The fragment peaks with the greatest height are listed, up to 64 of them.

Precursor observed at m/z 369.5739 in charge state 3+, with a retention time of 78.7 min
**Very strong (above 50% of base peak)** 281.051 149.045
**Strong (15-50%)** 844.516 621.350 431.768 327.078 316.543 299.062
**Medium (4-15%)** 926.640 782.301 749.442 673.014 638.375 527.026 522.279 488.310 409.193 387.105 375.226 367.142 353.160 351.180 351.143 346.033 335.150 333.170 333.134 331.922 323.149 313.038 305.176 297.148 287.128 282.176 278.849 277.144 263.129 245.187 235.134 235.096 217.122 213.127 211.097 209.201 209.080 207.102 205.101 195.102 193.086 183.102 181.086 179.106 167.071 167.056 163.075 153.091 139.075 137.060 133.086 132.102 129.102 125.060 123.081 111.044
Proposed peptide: HRDIVKLLL
ID confidence: very strong
Competing matches: none
Molecular formula: C51H91N15O12; Theoretical neutral mass: 1105.6972 Da; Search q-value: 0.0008; Measured neutral mass: 1105.700 Da; Stretches of unproven order: H1-D3
Ion assignments:
132.10,y(1)
139.08,b(2)-NH3++
205.10,b(3)++
245.19,y(2)
277.14,b(2)-NH3
375.23,b(6)++
409.19,b(3)
431.77,b(7)++
488.31,b(8)++
522.28,b(4)
621.35,b(5)
749.44,b(6)
844.52,b(7)-H2O

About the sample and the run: Derived from Homo sapiens. Experimental condition: material: primary tumor tissue (colon); clinical group: colorectal adenocarcinoma; extract: HLA class I peptides (W6/32 immunoprecipitation). Undigested sample; no protease applied. Tandem mass spectra were obtained on Orbitrap Ascend.